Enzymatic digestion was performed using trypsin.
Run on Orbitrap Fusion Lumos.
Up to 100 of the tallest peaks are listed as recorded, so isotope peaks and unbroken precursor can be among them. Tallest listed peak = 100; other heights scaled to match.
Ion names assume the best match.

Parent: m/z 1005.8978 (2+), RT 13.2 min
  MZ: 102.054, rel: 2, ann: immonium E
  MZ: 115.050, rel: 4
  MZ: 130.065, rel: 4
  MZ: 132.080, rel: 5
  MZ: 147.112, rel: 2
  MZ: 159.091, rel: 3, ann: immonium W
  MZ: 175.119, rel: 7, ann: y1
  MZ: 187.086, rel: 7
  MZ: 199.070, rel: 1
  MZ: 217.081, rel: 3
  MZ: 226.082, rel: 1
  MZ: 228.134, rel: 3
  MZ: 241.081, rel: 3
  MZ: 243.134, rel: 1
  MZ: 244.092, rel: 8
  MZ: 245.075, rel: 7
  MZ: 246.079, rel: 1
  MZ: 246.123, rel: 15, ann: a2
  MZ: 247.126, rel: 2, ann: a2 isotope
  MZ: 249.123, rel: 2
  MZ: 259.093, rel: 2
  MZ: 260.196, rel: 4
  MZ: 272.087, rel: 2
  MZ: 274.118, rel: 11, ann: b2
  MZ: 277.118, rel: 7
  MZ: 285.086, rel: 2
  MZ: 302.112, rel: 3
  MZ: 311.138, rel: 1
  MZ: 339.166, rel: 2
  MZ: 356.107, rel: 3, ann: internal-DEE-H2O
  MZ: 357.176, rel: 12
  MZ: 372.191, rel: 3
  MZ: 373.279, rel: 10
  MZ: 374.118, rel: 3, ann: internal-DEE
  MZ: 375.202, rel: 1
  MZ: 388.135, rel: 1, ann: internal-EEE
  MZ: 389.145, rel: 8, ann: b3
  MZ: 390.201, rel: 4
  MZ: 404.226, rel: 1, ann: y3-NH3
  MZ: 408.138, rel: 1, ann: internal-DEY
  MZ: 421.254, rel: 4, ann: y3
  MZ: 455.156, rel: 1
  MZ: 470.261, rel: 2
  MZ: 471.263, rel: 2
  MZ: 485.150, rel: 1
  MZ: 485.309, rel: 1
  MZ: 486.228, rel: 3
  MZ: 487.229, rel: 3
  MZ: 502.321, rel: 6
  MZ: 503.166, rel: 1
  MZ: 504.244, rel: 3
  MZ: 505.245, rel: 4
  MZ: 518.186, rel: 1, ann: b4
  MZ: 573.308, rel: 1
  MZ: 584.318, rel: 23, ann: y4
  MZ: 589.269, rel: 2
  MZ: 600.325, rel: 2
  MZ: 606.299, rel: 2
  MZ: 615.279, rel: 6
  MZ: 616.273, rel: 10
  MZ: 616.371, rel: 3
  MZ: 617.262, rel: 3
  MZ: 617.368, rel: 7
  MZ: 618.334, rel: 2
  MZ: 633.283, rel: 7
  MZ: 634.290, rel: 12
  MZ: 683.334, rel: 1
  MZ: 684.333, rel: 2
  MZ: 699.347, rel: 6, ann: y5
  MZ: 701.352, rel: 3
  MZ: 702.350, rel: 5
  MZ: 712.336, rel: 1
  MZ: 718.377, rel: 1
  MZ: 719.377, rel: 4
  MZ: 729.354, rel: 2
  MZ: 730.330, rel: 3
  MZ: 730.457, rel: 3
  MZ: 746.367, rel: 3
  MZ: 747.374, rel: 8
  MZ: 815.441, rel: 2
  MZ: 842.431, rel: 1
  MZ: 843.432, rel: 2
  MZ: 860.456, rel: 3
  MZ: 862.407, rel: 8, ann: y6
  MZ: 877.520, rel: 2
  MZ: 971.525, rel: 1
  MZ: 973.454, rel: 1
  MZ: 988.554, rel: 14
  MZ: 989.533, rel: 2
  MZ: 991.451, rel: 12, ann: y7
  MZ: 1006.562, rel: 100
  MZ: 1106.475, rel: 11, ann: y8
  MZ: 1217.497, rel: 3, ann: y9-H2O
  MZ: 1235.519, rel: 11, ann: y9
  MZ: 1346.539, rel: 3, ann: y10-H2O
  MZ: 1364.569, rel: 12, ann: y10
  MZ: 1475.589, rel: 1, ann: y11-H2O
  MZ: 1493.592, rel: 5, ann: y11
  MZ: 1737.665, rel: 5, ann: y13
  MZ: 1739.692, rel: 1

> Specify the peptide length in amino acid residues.
Its length is 15 residues.

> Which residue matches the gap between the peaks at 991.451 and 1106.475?
Difference 115.024, in line with aspartate (D) (residue mass 115.027).

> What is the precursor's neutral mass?
2009.781 Da [(m/z − 1.00728) × 2].

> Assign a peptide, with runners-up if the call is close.
SWDEEEEDEYDYFVR (prob. 0.99)

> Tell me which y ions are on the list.
y1, y3, y4, y5, y6, y7, y8, y9, y10, y11 and y13.

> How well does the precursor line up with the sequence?
The theoretical value, m/z 1005.8974, yields a relative error of +0.4 ppm.